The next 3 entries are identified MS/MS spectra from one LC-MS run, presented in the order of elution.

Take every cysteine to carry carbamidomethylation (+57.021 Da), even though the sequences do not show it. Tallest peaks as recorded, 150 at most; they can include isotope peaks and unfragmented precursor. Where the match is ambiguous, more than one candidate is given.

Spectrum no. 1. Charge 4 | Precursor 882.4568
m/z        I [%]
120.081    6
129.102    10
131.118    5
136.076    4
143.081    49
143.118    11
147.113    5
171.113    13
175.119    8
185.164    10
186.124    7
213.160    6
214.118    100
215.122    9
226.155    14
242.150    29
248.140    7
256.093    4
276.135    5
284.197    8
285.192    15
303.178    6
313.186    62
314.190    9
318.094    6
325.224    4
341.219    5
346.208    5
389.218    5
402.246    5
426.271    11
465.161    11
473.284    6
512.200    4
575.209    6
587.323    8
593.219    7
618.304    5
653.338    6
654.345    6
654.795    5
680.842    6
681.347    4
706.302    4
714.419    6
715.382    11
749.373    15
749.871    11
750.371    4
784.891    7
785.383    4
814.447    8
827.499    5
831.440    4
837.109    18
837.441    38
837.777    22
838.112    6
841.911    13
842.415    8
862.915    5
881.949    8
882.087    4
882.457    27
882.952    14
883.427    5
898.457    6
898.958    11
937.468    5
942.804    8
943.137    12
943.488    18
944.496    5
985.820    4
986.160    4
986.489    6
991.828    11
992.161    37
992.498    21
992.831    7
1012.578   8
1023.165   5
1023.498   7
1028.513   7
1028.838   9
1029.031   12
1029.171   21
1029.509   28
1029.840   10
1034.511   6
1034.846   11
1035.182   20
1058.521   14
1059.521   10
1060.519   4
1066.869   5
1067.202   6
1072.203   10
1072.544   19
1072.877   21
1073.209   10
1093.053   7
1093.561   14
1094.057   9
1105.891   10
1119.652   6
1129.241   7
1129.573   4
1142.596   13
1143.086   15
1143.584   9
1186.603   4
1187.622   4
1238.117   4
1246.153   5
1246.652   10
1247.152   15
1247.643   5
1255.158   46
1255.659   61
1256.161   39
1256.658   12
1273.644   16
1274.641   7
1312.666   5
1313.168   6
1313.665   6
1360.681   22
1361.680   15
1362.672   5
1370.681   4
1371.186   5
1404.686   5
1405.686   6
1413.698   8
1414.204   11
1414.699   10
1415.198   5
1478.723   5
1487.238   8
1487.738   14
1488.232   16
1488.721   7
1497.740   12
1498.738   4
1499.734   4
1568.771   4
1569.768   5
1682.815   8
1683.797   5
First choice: [Carbamyl]-VAVIQFSDDPKVEFLLNAHSSKDEVQNAVQR (very high)
Peak identities: 214.118 -> b2; 313.186 -> b3; 1255.659 -> y22 2+ isotope; 143.081 -> b1; 1255.158 -> y22 2+; 1256.161 -> y22 2+ 2nd isotope; 837.441 -> y22 3+ isotope; 242.150 -> internal-IQ; 882.457 -> precursor 4+; 837.777 -> y22 3+ 2nd isotope; 1360.681 -> y12; 1072.877 -> y28 3+ 2nd isotope; 1035.182 -> y27 3+ 2nd isotope; 1072.544 -> y28 3+ isotope; 837.109 -> y22 3+; 943.488 -> y8; 1488.232 -> y26 2+ 2nd isotope; 1273.644 -> y11; 749.373 -> y13 2+; 1247.152 -> y22-NH3 2+ isotope; 1361.680 -> y12 isotope; 285.192 -> a3; 226.155 -> internal-PK; 1487.738 -> y26 2+ isotope; 1093.561 -> y19 2+ isotope; 1058.521 -> y9; 171.113 -> internal-AV; 1142.596 -> y20 2+; 841.911 -> y15 2+; 1497.740 -> y13; 943.137 -> y25 3+ isotope; 1256.658 -> y22 2+ 3rd isotope; 898.958 -> y16 2+ isotope; 1034.846 -> y27 3+ isotope; 426.271 -> b4; 465.161 -> internal-FSDD; 1414.204 -> y25 2+ isotope; 715.382 -> y6; 749.871 -> y13 2+ isotope; 143.118 -> internal-AV-CO; 991.828 -> y26 3+; 1073.209 -> y28 3+ 3rd isotope; 1072.203 -> y28 3+; 185.164 -> internal-VI-CO; 1414.699 -> y25 2+ 2nd isotope; 1246.652 -> y22-NH3 2+; 1059.521 -> y9 isotope; 215.122 -> b2 isotope; 314.190 -> b3 isotope; 1094.057 -> y19 2+ 2nd isotope; 587.323 -> y5; 1487.238 -> y26 2+; 1682.815 -> y15; 1413.698 -> y25 2+; 842.415 -> y15 2+ isotope; 942.804 -> y25 3+; 284.197 -> internal-AVI; 175.119 -> y1; 814.447 -> y7; 1274.641 -> y11 isotope; 186.124 -> a2; 248.140 -> internal-QF-CO; 784.891 -> y14 2+; 1093.053 -> y19 2+; 303.178 -> y2; 898.457 -> y16 2+; 1034.511 -> y27 3+; 318.094 -> internal-SDD; 120.081 -> imm. F; 838.112 -> y22 3+ 3rd isotope; 473.284 -> y4; 1313.168 -> y23 2+ isotope; 213.160 -> internal-VI; 1313.665 -> y23 2+ 2nd isotope; 714.419 -> internal-PKVEFL; 680.842 -> y12 2+; 341.219 -> internal-VIQ; 389.218 -> internal-IQF; 276.135 -> internal-QF; 1246.153 -> y22-H2O 2+; 1569.768 -> y14 isotope; 1478.723 -> y26-NH3 2+; 1415.198 -> y25 2+ 3rd isotope; 402.246 -> y3; 1404.686 -> y25-H2O 2+; 944.496 -> y8 isotope; 1312.666 -> y23 2+; 1362.672 -> y12 2nd isotope; 1498.738 -> y13 isotope; 681.347 -> y12 2+ isotope; 325.224 -> internal-PKV; 1499.734 -> y13 2nd isotope; 1060.519 -> y9 2nd isotope; 1568.771 -> y14; 750.371 -> y13 2+ 2nd isotope; 1186.603 -> y10

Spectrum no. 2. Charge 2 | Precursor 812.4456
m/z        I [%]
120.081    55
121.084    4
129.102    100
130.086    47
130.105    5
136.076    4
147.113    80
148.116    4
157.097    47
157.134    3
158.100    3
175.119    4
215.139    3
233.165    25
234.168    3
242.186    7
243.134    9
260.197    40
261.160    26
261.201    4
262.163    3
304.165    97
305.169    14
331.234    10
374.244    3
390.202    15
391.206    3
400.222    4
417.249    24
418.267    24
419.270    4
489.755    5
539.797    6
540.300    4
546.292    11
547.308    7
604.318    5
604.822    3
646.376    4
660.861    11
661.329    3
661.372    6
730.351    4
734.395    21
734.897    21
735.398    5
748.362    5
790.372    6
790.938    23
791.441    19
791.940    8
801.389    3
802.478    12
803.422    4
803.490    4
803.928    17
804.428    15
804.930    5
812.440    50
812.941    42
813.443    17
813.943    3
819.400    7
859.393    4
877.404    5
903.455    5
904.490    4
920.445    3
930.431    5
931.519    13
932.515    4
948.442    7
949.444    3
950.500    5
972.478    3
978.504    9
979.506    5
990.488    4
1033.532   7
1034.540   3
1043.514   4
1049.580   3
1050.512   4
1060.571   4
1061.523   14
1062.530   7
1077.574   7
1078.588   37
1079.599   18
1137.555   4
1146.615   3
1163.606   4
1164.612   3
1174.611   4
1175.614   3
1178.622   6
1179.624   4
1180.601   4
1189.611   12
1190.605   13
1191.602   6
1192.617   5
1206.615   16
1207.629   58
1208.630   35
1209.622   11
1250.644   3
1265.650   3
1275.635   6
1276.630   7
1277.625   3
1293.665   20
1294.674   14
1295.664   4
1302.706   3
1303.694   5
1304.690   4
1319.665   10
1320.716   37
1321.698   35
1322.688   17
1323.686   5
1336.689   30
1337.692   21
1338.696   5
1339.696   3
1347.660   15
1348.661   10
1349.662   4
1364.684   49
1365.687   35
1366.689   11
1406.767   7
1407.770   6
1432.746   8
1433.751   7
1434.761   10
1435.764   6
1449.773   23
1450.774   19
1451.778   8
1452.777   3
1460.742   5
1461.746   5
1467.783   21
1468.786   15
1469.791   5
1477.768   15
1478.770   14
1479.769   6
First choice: [Carbamyl]-IFLEFERVESAIK (very high)
Peak identities: 129.102 -> a1; 304.165 -> b2; 147.113 -> y1; 1207.629 -> y10; 120.081 -> imm. F; 812.440 -> precursor 2+; 1364.684 -> b11; 157.097 -> b1; 130.086 -> y1-NH3; 812.941 -> precursor 2+ isotope; 260.197 -> y2; 1320.716 -> y11; 1078.588 -> y9; 1365.687 -> b11 isotope; 1208.630 -> y10 isotope; 1336.689 -> a11; 261.160 -> internal-FL; 233.165 -> internal-FL-CO; 417.249 -> b3; 418.267 -> y4; 1449.773 -> y12-H2O; 734.897 -> y12 2+ isotope; 734.395 -> y12 2+; 1337.692 -> a11 isotope; 1467.783 -> y12; 1450.774 -> y12-H2O isotope; 1079.599 -> y9 isotope; 803.928 -> precursor-NH3 2+; 813.443 -> precursor 2+ 2nd isotope; 1206.615 -> b9; 1477.768 -> b12; 1347.660 -> b11-NH3; 804.428 -> precursor-NH3 2+ isotope; 390.202 -> internal-FLE; 1468.786 -> y12 isotope; 305.169 -> b2 isotope; 1478.770 -> b12 isotope; 1190.605 -> y10-NH3; 931.519 -> y8; 802.478 -> y7; 1366.689 -> b11 2nd isotope; 660.861 -> y11 2+; 546.292 -> b4; 1348.661 -> b11-NH3 isotope; 331.234 -> y3; 978.504 -> b7; 243.134 -> internal-LE; 1451.778 -> y12-H2O 2nd isotope; 547.308 -> y5; 1276.630 -> b10-NH3; 1077.574 -> b8; 242.186 -> y2-H2O; 1275.635 -> b10-H2O; 539.797 -> y9 2+; 1178.622 -> a9; 1191.602 -> y10-NH3 isotope; 1479.769 -> b12 2nd isotope; 1338.696 -> a11 2nd isotope; 1460.742 -> b12-NH3; 1469.791 -> y12 2nd isotope; 604.318 -> y10 2+; 1461.746 -> b12-NH3 isotope; 979.506 -> b7 isotope; 489.755 -> b7 2+; 130.105 -> a1 isotope; 735.398 -> y12 2+ 2nd isotope; 804.930 -> precursor-NH3 2+ 2nd isotope; 1303.694 -> y11-NH3; 121.084 -> imm. F isotope; 419.270 -> y4 isotope; 148.116 -> y1 isotope; 1060.571 -> y9-H2O; 540.300 -> y9 2+ isotope; 646.376 -> y6; 1179.624 -> a9 isotope; 932.515 -> y8 isotope; 261.201 -> y2 isotope; 1349.662 -> b11-NH3 2nd isotope; 1304.690 -> y11-NH3 isotope; 1339.696 -> a11 3rd isotope; 1277.625 -> b10-NH3 isotope; 262.163 -> internal-FL isotope; 158.100 -> b1 isotope; 234.168 -> internal-FL-CO isotope; 813.943 -> precursor 2+ 3rd isotope; 1049.580 -> a8; 1452.777 -> y12-H2O 3rd isotope; 604.822 -> y10 2+ isotope; 1302.706 -> y11-H2O; 215.139 -> internal-LE-CO; 391.206 -> internal-FLE isotope

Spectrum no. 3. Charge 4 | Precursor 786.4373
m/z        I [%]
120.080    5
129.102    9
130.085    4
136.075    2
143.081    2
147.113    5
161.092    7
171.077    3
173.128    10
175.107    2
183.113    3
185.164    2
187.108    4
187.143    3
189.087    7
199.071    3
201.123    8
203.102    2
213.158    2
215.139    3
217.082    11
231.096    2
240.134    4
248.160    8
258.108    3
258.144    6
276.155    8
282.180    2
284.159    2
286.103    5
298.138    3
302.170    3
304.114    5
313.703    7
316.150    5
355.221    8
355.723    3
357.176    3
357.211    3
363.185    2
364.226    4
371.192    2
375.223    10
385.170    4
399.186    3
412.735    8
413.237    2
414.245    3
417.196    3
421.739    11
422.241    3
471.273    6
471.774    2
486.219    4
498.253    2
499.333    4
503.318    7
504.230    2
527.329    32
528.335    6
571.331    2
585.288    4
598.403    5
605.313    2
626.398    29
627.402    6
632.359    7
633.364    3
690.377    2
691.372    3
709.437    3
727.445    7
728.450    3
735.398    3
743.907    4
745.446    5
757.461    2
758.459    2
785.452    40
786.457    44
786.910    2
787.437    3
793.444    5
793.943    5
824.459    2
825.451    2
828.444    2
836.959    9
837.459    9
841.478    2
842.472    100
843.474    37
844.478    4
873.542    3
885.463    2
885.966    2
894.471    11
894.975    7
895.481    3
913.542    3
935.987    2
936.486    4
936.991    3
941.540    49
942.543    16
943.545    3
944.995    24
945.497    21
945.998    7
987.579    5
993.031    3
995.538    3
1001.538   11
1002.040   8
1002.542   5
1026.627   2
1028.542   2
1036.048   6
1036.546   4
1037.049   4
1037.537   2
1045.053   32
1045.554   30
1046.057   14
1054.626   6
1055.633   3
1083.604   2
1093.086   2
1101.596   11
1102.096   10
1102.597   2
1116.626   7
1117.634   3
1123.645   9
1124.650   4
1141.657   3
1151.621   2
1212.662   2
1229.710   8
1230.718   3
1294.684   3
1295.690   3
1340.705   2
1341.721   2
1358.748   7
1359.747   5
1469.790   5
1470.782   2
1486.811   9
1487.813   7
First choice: RISGLVTDVISLTDSVQELENKIEKVEK (very high)
Peak identities: 842.472 -> b8; 941.540 -> b9; 843.474 -> b8 isotope; 527.329 -> b5; 1045.053 -> y18 2+; 1045.554 -> y18 2+ isotope; 626.398 -> b6; 944.995 -> y16 2+; 945.497 -> y16 2+ isotope; 942.543 -> b9 isotope; 1046.057 -> y18 2+ 2nd isotope; 1101.596 -> y19 2+; 894.471 -> y15 2+; 217.082 -> internal-TD; 421.739 -> b8 2+; 1001.538 -> y17 2+; 173.128 -> internal-IS-CO; 375.223 -> y3; 1102.096 -> y19 2+ isotope; 1486.811 -> y12; 1123.645 -> b11-H2O; 129.102 -> y1-H2O; 837.459 -> y14 2+ isotope; 836.959 -> y14 2+; 355.221 -> b7-H2O 2+; 201.123 -> internal-IS; 412.735 -> b8-H2O 2+; 276.155 -> y2; 1229.710 -> y10; 1002.040 -> y17 2+ isotope; 894.975 -> y15 2+ isotope; 189.087 -> internal-TD-CO; 313.703 -> b6 2+; 632.359 -> y5; 1116.626 -> y9; 1358.748 -> y11; 945.998 -> y16 2+ 2nd isotope; 503.318 -> y4; 727.445 -> b7; 1487.813 -> y12 isotope; 471.273 -> b9 2+; 627.402 -> b6 isotope; 1036.048 -> y18-H2O 2+; 258.144 -> y2-H2O; 1054.626 -> b10; 528.335 -> b5 isotope; 147.113 -> y1; 987.579 -> y8; 1359.747 -> y11 isotope; 598.403 -> a6; 304.114 -> internal-TDS; 793.444 -> y13 2+; 1002.542 -> y17 2+ 2nd isotope; 1469.790 -> y12-NH3; 793.943 -> y13 2+ isotope; 316.150 -> internal-VTD; 286.103 -> internal-TDS-H2O; 745.446 -> y6; 1037.049 -> y18-H2O 2+ 2nd isotope; 187.108 -> internal-SV; 130.085 -> y1-NH3; 364.226 -> b7 2+; 1124.650 -> b11-H2O isotope; 743.907 -> y12 2+; 1036.546 -> y18-H2O 2+ isotope; 499.333 -> a5; 936.486 -> y16-NH3 2+; 486.219 -> internal-ELEN; 844.478 -> b8 2nd isotope; 355.723 -> b7-H2O 2+ isotope; 1141.657 -> b11; 1117.634 -> y9 isotope; 728.450 -> b7 isotope; 936.991 -> y16-NH3 2+ isotope; 895.481 -> y15 2+ 2nd isotope; 913.542 -> a9; 414.245 -> b4; 1055.633 -> b10 isotope; 215.139 -> internal-LT; 258.108 -> internal-QE; 633.364 -> y5 isotope; 357.211 -> y3-H2O; 183.113 -> internal-IS-H2O; 873.542 -> y7; 943.545 -> b9 2nd isotope; 422.241 -> b8 2+ isotope; 1230.718 -> y10 isotope; 199.071 -> internal-TD-H2O; 417.196 -> internal-SLTD; 357.176 -> internal-VQE; 993.031 -> y17-NH3 2+; 735.398 -> y12-NH3 2+; 187.143 -> internal-LT-CO; 709.437 -> b7-H2O; 302.170 -> internal-SLT; 298.138 -> internal-VTD-H2O; 1470.782 -> y12-NH3 isotope; 185.164 -> internal-LV-CO; 1102.597 -> y19 2+ 2nd isotope; 1341.721 -> y11-NH3; 1026.627 -> a10; 825.451 -> b8-NH3; 571.331 -> b11 2+; 935.987 -> y16-H2O 2+; 284.159 -> internal-SLT-H2O; 828.444 -> y14-NH3 2+; 885.966 -> y15-H2O 2+ isotope; 471.774 -> b9 2+ isotope; 371.192 -> internal-QEL; 824.459 -> b8-H2O; 885.463 -> y15-H2O 2+; 413.237 -> b8-H2O 2+ isotope; 213.158 -> internal-LV

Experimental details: The sample is from Homo sapiens. Digestion was done with trypsin. MS/MS fragmentation: HCD.